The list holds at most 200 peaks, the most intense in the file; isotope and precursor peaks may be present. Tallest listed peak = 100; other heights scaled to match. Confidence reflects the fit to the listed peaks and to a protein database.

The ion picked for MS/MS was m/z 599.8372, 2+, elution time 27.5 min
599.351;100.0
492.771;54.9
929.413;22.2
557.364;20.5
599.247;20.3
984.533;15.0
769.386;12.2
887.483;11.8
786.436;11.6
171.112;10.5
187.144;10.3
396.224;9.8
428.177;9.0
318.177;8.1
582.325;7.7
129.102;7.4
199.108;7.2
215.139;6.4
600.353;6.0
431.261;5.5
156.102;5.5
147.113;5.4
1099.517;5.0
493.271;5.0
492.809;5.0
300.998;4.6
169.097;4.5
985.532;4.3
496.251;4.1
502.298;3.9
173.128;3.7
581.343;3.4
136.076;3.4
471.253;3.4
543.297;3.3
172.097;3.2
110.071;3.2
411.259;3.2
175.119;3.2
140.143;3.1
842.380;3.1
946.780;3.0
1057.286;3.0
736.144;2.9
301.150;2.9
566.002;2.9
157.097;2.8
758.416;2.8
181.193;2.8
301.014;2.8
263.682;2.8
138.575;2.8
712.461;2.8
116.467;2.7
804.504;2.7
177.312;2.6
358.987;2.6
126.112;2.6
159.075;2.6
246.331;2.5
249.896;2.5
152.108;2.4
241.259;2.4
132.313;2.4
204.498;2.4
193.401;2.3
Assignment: LTPTNDPK(+72.02)LK
ID confidence: very likely
Molecular formula: C53H91N13O18
Calculated mass: 1197.6605 Da
Backbone bonds with an ion: 6 of 9
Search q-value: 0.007
Precursor neutral mass: 1197.660 Da
Annotation:
| m/z | ion |
|---|---|
| 147.113 | y1 |
| 557.364 | y4 |
| 786.436 | y6 |
| 887.483 | y7 |
| 984.533 | y8 |
| 492.771 | y8(2+) |
| 543.297 | y9(2+) |
| 215.139 | b2 |
| 129.102 | y1-18 |
| 187.144 | a2 |
| 411.259 | int. PK(+72.02)L |
| 428.177 | int. PTND |
| 493.271 | y8(2+) isotope |
| 985.532 | y8 isotope |

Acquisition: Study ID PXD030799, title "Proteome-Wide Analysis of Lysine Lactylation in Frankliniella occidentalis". Sample species: Frankliniella sp. BIOUG14947-G11. Sample conditions: material: whole insect; extract: anti-lactyllysine immunoaffinity enrichment. Digested with trypsin. Data were collected with HCD fragmentation on Q Exactive HF.